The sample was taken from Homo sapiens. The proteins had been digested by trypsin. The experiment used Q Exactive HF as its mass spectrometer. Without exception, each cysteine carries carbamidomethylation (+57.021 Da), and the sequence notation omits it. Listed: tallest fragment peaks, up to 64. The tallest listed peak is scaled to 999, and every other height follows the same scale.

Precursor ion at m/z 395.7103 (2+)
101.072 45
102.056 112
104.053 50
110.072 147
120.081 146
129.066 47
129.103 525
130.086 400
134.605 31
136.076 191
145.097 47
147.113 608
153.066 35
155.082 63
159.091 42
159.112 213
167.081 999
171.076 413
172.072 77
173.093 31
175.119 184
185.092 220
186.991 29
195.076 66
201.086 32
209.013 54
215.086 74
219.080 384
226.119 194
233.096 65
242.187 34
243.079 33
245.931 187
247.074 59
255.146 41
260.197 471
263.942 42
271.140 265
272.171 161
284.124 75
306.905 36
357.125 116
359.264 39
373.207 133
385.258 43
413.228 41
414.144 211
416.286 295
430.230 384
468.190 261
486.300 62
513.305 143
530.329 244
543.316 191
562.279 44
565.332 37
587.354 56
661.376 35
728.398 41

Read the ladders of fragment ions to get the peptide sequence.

The neutral mass of the precursor (m/z 395.7103, 2+) is 789.406 Da.

Starting from water plus a proton (19.018), the y series reads from the C-terminus:
y1 147.113: +128.095 = K
y2 260.197: +113.084 = L/I
y3 359.264: +99.067 = V
y4 416.286: +57.022 = G
y5 530.329: +114.043 = N
y6 661.376: +131.047 = M
How far from the last y ion to MH+? 129.04 = E

Matched to EMNGVLK, 789.405 Da calc. These steps cannot tell L from I.

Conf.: confident
Labelled peaks:
102.056	a1
104.053	Imm-M
129.103	y1-H2O
130.086	y1-NH3
147.113	y1
233.096	a2
242.187	y2-H2O
243.079	b2-H2O
260.197	y2
271.140	internal-NGV
357.125	b3-H2O
359.264	y3
414.144	b4-H2O
416.286	y4
513.305	y5-NH3
530.329	y5
661.376	y6